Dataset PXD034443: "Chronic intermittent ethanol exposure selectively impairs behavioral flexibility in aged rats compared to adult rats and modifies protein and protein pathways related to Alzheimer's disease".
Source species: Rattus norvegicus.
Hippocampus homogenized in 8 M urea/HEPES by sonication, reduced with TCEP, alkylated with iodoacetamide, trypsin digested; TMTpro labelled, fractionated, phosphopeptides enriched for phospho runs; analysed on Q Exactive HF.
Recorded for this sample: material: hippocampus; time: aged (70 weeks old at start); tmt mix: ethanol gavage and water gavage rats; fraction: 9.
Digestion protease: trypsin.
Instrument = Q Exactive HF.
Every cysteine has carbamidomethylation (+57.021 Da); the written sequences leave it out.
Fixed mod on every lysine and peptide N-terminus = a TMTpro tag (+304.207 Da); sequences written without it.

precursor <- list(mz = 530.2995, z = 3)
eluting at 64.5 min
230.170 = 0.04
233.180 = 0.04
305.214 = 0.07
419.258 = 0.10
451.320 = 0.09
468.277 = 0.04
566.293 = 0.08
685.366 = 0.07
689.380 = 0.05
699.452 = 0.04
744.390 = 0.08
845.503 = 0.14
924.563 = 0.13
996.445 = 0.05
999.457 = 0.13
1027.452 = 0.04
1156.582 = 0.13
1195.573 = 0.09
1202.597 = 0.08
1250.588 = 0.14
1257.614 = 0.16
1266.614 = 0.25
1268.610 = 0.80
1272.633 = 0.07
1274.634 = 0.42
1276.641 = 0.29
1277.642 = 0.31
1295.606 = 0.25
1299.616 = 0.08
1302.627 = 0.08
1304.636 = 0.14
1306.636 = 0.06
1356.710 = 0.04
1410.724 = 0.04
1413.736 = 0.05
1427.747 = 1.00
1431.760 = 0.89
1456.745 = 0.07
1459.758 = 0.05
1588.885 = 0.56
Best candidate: no peptide assigned
Precursor neutral mass: 1587.877 Da